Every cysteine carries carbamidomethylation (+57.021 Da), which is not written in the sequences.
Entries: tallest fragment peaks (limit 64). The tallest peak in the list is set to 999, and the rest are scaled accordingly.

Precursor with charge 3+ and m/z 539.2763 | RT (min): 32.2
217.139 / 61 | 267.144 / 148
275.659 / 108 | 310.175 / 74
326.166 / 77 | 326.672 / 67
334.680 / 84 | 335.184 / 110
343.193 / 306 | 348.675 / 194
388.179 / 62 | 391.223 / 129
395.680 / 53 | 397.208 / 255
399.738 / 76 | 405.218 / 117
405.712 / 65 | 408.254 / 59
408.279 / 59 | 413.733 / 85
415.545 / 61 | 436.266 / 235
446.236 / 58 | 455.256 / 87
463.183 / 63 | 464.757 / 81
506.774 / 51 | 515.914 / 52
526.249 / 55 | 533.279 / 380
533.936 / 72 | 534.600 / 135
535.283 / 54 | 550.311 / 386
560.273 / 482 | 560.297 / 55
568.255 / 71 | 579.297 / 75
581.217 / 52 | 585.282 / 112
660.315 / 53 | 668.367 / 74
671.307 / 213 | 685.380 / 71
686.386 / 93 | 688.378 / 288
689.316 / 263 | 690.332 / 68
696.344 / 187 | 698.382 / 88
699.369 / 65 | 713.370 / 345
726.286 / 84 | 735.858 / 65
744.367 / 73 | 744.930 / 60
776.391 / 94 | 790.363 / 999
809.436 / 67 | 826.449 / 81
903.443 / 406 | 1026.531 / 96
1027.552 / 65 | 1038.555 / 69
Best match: KGLHNYLTEYSYK
Confidence in the match: 99%
Mods: none; Formula: C75H110N18O22; Theoretical neutral mass: 1614.8042 Da; Explained intensity: 62%; Cleavages seen: 9 of 12; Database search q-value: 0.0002
Marked peaks: y2 310.175, y3 397.208, y4 560.273, y5 689.316, y6 790.363, y6++ 395.680, y7 903.443, y12++ 744.367, b4 436.266, b5 550.311, b5++ 275.659, b6 713.370, b7 826.449, b7++ 413.733, y5-H2O 671.307, y12-NH3++ 735.858, b5-NH3++ 267.144, b6-NH3 696.344, b6-NH3++ 348.675, b7-NH3 809.436, b7-NH3++ 405.218, b8-H2O++ 455.256, b9-H2O 1038.555, a6 685.380, prec-H2O+++ 533.279

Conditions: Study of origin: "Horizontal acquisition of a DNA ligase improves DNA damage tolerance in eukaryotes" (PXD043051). Material from Adineta vaga was analysed. Sample details: material: whole animal soluble protein extract. Protease for the digest: trypsin. The experiment used timsTOF Pro as its mass spectrometer.